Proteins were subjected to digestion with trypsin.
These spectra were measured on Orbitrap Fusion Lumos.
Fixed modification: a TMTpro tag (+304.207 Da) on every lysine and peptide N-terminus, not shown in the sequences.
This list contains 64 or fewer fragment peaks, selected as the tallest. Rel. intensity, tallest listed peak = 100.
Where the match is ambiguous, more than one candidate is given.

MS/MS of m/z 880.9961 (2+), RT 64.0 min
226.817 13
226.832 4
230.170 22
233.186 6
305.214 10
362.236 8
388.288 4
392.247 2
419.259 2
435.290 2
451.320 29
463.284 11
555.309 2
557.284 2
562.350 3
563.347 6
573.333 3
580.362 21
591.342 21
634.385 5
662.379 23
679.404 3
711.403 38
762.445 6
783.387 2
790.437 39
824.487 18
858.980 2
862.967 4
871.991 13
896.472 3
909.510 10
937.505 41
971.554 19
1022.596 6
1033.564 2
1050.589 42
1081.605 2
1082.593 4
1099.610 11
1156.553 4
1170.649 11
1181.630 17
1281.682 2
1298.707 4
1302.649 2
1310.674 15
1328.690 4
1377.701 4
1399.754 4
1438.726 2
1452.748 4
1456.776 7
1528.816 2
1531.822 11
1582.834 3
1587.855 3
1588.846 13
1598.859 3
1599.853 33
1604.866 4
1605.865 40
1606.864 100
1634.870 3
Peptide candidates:
1) GTQAQFIMEK (99%)
Modifications: only the fixed ones
Molecular formula: C66[13C]14H131N15[15N]4O22S
Backbone bonds with an ion: 9 of 9
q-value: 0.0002
Observed mass: 1759.978 Da
Order not shown by the fragments: none
Marked peaks: b7 = 1050.589 | b6 = 937.505 | b5 = 790.437 | y3 = 711.403 | y1 = 451.320 | b4 = 662.379 | b3 = 591.342 | y2 = 580.362 | y5 = 971.554 | y4 = 824.487 | b8 = 1181.630 | b9 = 1310.674 | precursor-H2O^2 = 871.991 | y7 = 1170.649 | y6 = 1099.610 | b2 = 463.284 | intact tag = 305.214 | a6 = 909.510 | b1 = 362.236 | a5 = 762.445 | a7 = 1022.596 | a3 = 563.347 | a4 = 634.385 | y6-NH3 = 1082.593 | y9 = 1399.754 | y8 = 1298.707 | b3-H2O = 573.333 | y2-H2O = 562.350 | y8-NH3 = 1281.682 | y6-H2O = 1081.605 | a2 = 435.290 | b7-NH3 = 1033.564